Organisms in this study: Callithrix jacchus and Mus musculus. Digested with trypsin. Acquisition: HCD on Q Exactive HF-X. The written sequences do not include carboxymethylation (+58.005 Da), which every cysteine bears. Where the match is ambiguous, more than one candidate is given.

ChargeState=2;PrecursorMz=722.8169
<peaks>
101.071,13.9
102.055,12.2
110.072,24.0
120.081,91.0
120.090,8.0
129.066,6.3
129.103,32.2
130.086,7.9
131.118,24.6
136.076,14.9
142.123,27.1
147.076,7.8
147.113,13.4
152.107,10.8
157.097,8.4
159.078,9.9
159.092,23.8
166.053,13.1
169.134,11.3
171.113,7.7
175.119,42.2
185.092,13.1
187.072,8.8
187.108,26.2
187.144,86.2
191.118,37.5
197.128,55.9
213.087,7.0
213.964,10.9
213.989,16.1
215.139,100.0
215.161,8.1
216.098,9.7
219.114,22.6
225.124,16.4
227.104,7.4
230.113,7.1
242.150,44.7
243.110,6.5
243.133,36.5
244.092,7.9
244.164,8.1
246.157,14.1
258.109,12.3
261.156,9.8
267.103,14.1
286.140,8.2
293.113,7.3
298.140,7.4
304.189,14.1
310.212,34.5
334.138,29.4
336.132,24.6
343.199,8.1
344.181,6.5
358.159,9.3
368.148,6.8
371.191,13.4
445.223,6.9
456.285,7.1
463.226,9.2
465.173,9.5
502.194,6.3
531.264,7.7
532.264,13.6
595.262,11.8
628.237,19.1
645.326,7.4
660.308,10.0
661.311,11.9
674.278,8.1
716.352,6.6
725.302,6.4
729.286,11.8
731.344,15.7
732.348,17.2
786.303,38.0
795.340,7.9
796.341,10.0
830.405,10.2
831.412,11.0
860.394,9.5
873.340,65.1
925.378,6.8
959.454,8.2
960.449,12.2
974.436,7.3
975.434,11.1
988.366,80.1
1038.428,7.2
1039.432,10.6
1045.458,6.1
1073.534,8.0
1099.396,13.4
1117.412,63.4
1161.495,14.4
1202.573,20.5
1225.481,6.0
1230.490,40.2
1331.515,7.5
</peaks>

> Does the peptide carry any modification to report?
Negative.

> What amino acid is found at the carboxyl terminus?
Arginine, i.e. R.

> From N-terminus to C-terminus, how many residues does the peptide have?
12 residues in total.

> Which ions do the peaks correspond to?
mz,ion
175.12,y1
336.13,y2
465.17,y3
628.24,y4
729.29,y5
786.30,y6
873.34,y7
988.37,y8
1117.41,y9
1230.49,y10
215.14,b2
716.35,b7
1099.40,y9-H2O
197.13,b2-H2O
310.21,b3-H2O
187.14,a2
344.18,internal TLE
358.16,internal LED
102.06,imm. E
136.08,imm. Y

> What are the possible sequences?
#1 LTLEDSGTYECR, 0.99

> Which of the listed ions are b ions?
b2 and b7.

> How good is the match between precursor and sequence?
Error in ppm: +0.3 (calculated m/z 722.8167).

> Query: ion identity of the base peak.
At m/z 215.139: b2, corresponding to the first 2 residues (LT), charge 1+.